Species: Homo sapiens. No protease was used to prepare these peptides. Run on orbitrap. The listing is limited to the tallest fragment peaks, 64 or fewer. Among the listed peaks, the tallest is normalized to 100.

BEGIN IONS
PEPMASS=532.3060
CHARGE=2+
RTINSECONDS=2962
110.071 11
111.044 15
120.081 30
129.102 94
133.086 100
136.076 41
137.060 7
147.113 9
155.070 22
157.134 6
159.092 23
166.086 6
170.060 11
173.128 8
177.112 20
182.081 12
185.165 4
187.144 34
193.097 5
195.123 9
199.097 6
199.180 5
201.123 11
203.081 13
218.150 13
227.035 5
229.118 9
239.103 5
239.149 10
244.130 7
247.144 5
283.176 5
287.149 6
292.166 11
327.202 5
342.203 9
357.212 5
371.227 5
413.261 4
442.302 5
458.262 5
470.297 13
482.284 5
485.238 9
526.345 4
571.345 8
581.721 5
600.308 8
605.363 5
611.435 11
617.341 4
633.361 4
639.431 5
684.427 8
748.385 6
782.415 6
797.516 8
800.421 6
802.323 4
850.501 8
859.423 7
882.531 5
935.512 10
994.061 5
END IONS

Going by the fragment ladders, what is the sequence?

The precursor ion at m/z 532.3060 carries charge 2+, so its neutral mass is 1062.597 Da.

y ions in order from the C-terminus, measured from water plus a proton (19.018):
y1 182.081: +163.063 = Y
y2 239.103: +57.022 = G
y? 935.512: +696.409 = a gap (residues unknown)
Beyond the last y ion, up to the whole peptide (MH+): 128.09 = K

Reading the b ions from the N-terminus, with a proton (1.007) as the start:
b? 413.261: +412.254 = a gap (residues unknown)
b? 526.345: +113.084 = L/I
b? 639.431: +113.086 = L/I
b? 882.531: +243.100 = possibly D + Q, or E + N, or G + W
Step from the final b ion to the whole peptide (MH+ - H2O): 163.06 = Y

From b 413.261, y 935.512 and the neutral mass: 284.16 = possibly Q + R
From b 639.431, y 239.103 and the neutral mass: 186.08 = W

Putting the steps together: K[284.16 Da]LLWGY. This is not a full sequence. I and L are not distinguished.

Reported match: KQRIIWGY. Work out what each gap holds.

284.16: QR, 284.160 by calculation
Peptide mass: 1062.597 Da (calculated).

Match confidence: near certain, 99%
Peak identities: 136.076 [immonium Y]; 159.092 [immonium W]; 182.081 [y1]; 239.103 [y2]; 239.149 [b2-H2O]; 413.261 [b3]; 526.345 [b4]; 611.435 [a5]; 639.431 [b5]; 882.531 [b7]; 935.512 [y7]